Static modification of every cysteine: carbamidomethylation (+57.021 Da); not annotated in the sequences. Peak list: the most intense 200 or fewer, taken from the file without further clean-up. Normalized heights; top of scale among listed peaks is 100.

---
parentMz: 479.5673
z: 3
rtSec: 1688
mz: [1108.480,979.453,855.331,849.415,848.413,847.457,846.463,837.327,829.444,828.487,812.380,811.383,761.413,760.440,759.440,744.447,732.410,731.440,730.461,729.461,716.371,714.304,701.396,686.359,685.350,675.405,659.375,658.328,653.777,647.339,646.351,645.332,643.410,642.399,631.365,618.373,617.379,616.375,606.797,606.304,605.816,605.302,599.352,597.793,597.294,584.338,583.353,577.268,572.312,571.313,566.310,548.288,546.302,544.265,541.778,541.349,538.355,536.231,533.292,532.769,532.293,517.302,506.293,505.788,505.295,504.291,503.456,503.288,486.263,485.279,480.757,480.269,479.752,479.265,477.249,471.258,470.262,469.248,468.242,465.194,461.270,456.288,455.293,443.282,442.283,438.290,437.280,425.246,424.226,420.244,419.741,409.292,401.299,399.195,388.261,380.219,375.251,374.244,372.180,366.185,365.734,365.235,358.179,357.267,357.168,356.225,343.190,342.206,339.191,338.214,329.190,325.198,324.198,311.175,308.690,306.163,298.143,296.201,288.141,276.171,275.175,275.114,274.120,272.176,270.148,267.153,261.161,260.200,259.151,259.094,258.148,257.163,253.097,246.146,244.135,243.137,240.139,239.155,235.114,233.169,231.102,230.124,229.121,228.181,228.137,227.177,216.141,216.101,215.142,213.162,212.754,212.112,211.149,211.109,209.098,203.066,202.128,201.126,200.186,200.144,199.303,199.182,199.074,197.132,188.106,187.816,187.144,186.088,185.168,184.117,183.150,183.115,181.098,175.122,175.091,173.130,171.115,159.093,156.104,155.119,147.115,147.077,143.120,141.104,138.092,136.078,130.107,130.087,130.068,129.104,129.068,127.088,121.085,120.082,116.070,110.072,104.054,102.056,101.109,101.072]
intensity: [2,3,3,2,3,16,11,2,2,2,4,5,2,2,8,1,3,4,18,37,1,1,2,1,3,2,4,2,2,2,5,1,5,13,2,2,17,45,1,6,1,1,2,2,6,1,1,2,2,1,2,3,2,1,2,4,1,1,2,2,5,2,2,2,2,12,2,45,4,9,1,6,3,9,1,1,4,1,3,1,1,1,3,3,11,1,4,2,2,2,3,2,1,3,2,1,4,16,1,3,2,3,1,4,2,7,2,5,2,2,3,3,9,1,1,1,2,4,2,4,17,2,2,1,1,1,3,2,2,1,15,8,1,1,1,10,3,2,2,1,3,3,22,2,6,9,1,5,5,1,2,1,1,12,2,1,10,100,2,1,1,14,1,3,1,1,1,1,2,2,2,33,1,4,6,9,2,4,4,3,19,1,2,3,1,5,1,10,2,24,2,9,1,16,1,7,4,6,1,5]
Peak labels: 211.11 -> b2-NH3, 110.07 -> immonium H, 102.06 -> immonium E, 228.14 -> b2, 136.08 -> immonium Y, 175.12 -> y1, 104.05 -> immonium M, 848.41 -> y6, 685.35 -> y5, 548.29 -> y4, 979.45 -> y7, 849.42 -> y6 iso1, 653.78 -> y10-NH3(2+), 686.36 -> y5 iso1, 212.11 -> b2-NH3 iso1, 306.16 -> y2, 311.18 -> b3-H2O, 200.14 -> a2
Call: INTEMYHEIMR [0.65]
Observed mass: 1435.680 Da

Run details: Organism: Homo sapiens. Sample details: strain: HK-2; material: cells. Proteolysis: trypsin. Instrument: Q Exactive (fragmentation by HCD).